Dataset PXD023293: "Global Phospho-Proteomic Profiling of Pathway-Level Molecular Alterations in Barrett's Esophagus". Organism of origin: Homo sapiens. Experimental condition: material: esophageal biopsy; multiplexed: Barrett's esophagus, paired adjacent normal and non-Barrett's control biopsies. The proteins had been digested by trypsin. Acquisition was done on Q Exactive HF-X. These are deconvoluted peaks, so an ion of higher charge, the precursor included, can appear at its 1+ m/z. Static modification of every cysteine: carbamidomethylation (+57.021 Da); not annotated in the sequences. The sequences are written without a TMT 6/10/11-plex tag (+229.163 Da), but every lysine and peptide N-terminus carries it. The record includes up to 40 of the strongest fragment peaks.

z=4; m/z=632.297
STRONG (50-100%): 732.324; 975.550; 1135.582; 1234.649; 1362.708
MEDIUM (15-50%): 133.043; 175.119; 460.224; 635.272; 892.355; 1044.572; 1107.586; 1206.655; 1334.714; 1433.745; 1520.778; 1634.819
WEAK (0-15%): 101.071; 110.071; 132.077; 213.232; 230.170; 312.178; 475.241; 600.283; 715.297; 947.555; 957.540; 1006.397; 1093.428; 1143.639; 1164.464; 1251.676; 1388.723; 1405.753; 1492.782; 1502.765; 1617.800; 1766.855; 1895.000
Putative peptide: DDTGKCVQASNCPCYHR 99%
Modified residues: only the fixed ones; Formula: C97[13C]8H166N30[15N]2O34S3; Calculated monoisotopic mass: 2525.1615 Da; Share of listed intensity explained: 91%; Protein's organism: Homo sapiens; Cleavage: one end was not made by the enzyme
What each peak is: 1135.582 b6; 732.324 y5; 975.550 b5; 1362.708 b8; 1234.649 b7; 1206.655 a7; 133.043 immonium C(cam); 175.119 y1; 1634.819 b11; 1433.745 b9; 1107.586 a6; 635.272 y4; 1520.778 b10; 1334.714 a8; 460.224 b2; 892.355 y6; 230.170 intact tag; 1502.765 b10-H2O; 475.241 y3; 1006.397 y7; 312.178 y2; 1093.428 y8; 1617.800 b11-NH3; 600.283 b4-H2O; 1164.464 y9; 957.540 b5-H2O; 1492.782 a10; 715.297 y5-NH3; 947.555 a5; 110.071 immonium H; 1405.753 a9; 101.071 immonium Q